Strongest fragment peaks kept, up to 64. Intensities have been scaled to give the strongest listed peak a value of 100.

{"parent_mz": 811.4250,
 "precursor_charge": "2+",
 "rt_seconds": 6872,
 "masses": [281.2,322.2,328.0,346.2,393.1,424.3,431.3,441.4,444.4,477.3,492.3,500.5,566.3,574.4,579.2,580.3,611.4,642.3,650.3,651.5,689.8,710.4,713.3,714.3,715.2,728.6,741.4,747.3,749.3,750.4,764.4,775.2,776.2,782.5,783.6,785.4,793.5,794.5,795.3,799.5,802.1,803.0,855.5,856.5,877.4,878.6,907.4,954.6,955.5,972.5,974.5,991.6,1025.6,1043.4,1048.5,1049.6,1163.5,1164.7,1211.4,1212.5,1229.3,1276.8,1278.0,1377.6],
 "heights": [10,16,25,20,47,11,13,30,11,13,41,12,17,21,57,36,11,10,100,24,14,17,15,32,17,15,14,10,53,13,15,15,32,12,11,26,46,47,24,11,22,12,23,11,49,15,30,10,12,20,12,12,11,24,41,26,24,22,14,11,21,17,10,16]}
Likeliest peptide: MITIDGNGAVASVAFR [99%]
Chemical formula: C70H116N20O22S; Monoisotopic mass: 1620.8294 Da; Precursor mass error: +3.7 ppm; Matched intensity: 46%; Backbone bonds with an ion: 12 of 15; Protein: Probable pyruvate-flavodoxin oxidoreductase (ydbK, P52647)
Peak identities:
  322.2 y2
  328.0 b3-18
  346.2 b3
  393.1 y3
  492.3 y4
  579.2 y5
  650.3 y6
  749.3 y7
  750.4 y7 iso1
  785.4 b8-17
  877.4 y9
  972.5 b10
  974.5 y10-17
  991.6 y10
  1043.4 b11
  1048.5 y11
  1049.6 y11 iso1
  1163.5 y12
  1164.7 y12 iso1
  1211.4 b13-18
  1377.6 y14

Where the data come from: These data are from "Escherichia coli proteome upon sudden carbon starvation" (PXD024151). Species sampled: Escherichia coli. Recorded for this sample: material: cells. Protein cleavage by trypsin. These are CID spectra acquired on LTQ Orbitrap Elite. MS2 resolution: low (0.5 m/z tolerance).